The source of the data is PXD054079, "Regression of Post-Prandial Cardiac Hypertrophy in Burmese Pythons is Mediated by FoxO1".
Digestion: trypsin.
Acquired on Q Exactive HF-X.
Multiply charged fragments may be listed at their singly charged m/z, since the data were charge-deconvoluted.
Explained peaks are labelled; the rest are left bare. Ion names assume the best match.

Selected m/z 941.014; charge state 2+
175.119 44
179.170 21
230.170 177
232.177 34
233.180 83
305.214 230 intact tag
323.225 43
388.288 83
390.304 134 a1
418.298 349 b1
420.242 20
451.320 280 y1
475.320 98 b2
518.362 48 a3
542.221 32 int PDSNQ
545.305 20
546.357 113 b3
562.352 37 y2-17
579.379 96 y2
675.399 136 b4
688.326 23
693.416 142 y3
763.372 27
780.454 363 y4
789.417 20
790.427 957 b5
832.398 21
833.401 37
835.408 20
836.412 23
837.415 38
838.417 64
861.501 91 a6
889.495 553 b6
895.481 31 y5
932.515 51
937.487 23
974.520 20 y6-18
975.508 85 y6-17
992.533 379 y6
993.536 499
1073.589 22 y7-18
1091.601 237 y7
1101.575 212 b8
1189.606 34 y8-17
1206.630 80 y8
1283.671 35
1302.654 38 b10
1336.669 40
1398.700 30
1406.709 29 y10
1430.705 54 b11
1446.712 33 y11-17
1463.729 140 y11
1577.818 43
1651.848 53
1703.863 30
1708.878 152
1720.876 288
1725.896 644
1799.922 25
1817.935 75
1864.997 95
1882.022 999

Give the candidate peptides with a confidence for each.
  [TMTpro]-LGAEDVPDSNQK[TMTpro] (prob. 0.99)

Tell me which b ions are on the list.
b1, b2, b3, b4, b5, b6, b8, b10 and b11.

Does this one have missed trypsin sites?
None present.

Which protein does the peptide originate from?
Cell cycle and apoptosis regulator protein 2 (CCAR2, A0A9F2QWP5), residues 616 to 627.